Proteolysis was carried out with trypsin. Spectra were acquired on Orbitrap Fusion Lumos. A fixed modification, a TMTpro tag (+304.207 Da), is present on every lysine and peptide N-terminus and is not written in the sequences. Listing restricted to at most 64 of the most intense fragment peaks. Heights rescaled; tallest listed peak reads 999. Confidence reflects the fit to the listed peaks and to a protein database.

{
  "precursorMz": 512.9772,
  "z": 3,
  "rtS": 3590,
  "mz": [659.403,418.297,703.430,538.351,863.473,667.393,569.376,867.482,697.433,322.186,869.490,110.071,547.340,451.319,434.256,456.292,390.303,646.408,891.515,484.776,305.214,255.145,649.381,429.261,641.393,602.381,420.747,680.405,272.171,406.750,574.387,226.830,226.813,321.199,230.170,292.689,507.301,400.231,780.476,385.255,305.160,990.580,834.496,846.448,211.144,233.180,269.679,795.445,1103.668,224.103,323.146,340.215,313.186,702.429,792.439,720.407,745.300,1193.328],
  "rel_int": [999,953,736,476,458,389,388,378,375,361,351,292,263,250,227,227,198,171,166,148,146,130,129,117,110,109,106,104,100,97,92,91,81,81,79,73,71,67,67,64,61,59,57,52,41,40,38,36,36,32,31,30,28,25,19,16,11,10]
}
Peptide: ELVGHQLALPR [0.99]
Chemical formula: C63[13C]7H118N18[15N]2O18 | Monoisotopic mass: 1535.9109 Da | Cleavages seen: 9 of 10 | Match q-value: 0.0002
Matched peaks: imm(H) = 110.071; y2-NH3+ = 255.145; y2+ = 272.171; whole tag = 305.214; internal-QLA = 313.186; internal-GHQ = 323.146; y3+ = 385.255; b5++ = 420.747; b1+ = 434.256; y4+ = 456.292; b6++ = 484.776; prec-NH3+++ = 507.301; b2+ = 547.340; y5+ = 569.376; b3+ = 646.408; y6-NH3+ = 680.405; y6+ = 697.433; b4+ = 703.430; y7+ = 834.496; y8+ = 891.515; y9+ = 990.580; y10+ = 1103.668